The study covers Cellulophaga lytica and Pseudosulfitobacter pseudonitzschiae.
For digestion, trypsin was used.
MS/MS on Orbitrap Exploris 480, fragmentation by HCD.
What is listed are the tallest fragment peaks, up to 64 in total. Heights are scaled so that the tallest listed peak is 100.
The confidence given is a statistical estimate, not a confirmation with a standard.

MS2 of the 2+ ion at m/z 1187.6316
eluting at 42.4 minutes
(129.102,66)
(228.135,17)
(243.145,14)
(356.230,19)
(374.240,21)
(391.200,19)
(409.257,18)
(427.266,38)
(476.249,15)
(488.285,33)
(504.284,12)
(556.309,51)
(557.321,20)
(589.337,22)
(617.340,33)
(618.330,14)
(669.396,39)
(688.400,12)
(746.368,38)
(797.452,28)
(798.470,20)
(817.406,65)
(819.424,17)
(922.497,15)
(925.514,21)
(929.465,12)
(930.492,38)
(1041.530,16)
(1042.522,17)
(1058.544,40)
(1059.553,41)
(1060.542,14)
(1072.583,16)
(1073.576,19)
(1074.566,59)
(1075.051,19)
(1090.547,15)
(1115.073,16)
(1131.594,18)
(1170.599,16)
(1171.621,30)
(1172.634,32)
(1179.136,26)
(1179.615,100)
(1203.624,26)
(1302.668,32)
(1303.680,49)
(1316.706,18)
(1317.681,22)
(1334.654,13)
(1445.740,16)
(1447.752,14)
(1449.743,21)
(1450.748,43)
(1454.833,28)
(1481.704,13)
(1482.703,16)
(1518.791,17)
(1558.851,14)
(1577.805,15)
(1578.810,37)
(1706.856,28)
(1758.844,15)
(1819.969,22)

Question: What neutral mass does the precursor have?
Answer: Applying (m/z − 1.00728) × 2 yields 2373.249 Da.

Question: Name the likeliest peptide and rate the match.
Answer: LNKAELQQFMLQIAEENNLK [0.99]

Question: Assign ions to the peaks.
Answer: 374.240 y3+ | 488.285 y4+ | 746.368 y6+ | 817.406 y7+ | 930.492 y8+ | 1058.544 y9+ | 1171.621 y10+ | 1302.668 y11+ | 1449.743 y12+ | 1577.805 y13+ | 228.135 b2+ | 356.230 b3+ | 427.266 b4+ | 556.309 b5+ | 669.396 b6+ | 797.452 b7+ | 925.514 b8+ | 1072.583 b9+ | 1203.624 b10+ | 1316.706 b11+ | 129.102 y1-H2O+ | 1041.530 y9-NH3+ | 409.257 b4-H2O+ | 1059.553 y9+ isotope | 1172.634 y10+ isotope | 1303.680 y11+ isotope

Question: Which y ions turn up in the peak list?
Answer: y3, y4, y6, y7, y8, y9, y10, y11, y12 and y13.

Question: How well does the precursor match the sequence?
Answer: The error is +5.2 ppm relative to the theoretical m/z of 1187.6254.

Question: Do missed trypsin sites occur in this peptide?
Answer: The number of missed sites is 1: after K3.